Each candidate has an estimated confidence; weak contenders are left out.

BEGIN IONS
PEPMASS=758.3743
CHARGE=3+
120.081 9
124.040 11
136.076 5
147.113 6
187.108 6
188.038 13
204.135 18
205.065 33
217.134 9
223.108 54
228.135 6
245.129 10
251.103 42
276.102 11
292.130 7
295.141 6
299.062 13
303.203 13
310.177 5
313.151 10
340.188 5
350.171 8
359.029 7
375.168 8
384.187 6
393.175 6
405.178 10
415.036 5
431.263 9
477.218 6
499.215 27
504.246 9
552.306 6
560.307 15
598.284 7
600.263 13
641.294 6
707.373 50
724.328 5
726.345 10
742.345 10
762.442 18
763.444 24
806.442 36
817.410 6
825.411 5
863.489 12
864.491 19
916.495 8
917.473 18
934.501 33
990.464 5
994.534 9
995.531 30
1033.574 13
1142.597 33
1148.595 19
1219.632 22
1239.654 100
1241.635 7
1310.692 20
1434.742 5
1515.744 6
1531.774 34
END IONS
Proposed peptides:
* SYVSGFTPSQADVQVFEQVGK | 0.99
Mods: none
Chemical formula: C102H153N25O34
Calculated mass: 2272.1012 Da
Intensity explained: 53%
Cleavages seen: 15 of 20
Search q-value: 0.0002
Source protein: Elongation factor 1-beta' (LOC113507643, A0A7E5WZM8)
Location: 23-43
Protein's organism: Trichoplusia ni
Order taken from the database: S1-Y2, S4-F6, P8-Q10
Assignments: 147.11 [y1], 204.14 [y2], 303.20 [y3], 431.26 [y4], 560.31 [y5], 707.37 [y6], 806.44 [y7], 934.50 [y8], 1033.57 [y9], 1148.60 [y10], 1219.63 [y11], 1531.77 [y14], 251.10 [b2], 350.17 [b3], 641.29 [b6], 742.35 [b7], 187.11 [y2-NH3], 916.50 [y8-H2O], 917.47 [y8-NH3], 724.33 [b7-H2O], 223.11 [a2], 228.14 [internal VQ], 292.13 [internal SGF], 295.14 [internal PSQ-H2O], 313.15 [internal PSQ], 384.19 [internal PSQA], 393.18 [internal SGFT], 405.18 [internal FEQ], 499.22 [internal PSQAD], 504.25 [internal QVFE], 598.28 [internal PSQADV], 120.08 [imm(F)], 136.08 [imm(Y)]

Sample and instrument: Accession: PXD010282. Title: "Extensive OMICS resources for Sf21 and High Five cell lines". Organisms in this study: Spodoptera frugiperda and Trichoplusia ni. Recorded for this sample: strain: High Five; material: cells; extract: tryptic peptides, high pH reversed-phase prefractionated; method: MaxQuant Andromeda peak list, HCD FTMS. The peptides result from digestion with trypsin. These are deconvoluted peaks, so an ion of higher charge, the precursor included, can appear at its 1+ m/z.